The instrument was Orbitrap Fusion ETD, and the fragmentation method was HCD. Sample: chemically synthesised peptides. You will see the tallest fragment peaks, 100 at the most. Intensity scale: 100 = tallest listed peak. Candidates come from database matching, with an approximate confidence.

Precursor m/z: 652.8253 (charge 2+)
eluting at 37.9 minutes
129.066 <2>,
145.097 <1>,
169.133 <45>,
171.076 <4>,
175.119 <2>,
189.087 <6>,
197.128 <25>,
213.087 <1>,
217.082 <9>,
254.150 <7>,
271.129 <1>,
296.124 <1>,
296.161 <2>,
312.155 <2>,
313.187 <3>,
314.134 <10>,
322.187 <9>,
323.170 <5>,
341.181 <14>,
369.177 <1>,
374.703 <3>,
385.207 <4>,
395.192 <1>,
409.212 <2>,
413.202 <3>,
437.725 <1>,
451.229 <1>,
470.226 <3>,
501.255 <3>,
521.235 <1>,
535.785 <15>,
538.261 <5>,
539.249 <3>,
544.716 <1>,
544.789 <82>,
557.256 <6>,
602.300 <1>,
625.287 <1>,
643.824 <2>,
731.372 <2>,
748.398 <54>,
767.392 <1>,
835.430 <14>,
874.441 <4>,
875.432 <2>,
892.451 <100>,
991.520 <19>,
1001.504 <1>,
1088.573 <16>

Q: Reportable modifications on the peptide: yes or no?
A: No, none.

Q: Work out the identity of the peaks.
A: 175.119 y1 +R, 322.187 y2 +F, 451.229 y3 +E, 538.261 y4 +S, 748.398 y6 +PL, 374.703 y6²⁺, 835.430 y7 +S, 892.451 y8 +G, 991.520 y9 +V, 1088.573 y10 +P, 544.789 y10²⁺, 602.300 y11²⁺ +D, 217.082 b2 +TD, 314.134 b3 +P, 413.202 b4 +V, 470.226 b5 +G, 557.256 b6 +S, 767.392 b8 +PL, 521.235 y4-NH3, 731.372 y6-NH3, 409.212 y7-H2O²⁺, 874.441 y8-H2O, 875.432 y8-NH3, 437.725 y8-H2O²⁺, 535.785 y10-H2O²⁺, 296.124 b3-H2O, 395.192 b4-H2O, 539.249 b6-H2O, 189.087 a2, 385.207 a4, 643.824 precursor-H2O²⁺, 169.133 int(PV-CO), 197.128 int(PV), 213.087 int(DP), 254.150 int(PVG), 312.155 int(DPV), 341.181 int(PVGS), 369.177 int(DPVG)

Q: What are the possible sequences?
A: TDPVGSPLSEFR
Estimated probability: 99%
Competing matches: nothing close

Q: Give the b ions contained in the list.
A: b2, b3, b4, b5, b6 and b8.

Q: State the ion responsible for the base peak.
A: m/z 892.451 is assigned as y8, that is, the last 8 residues (GSPLSEFR), charge 1+.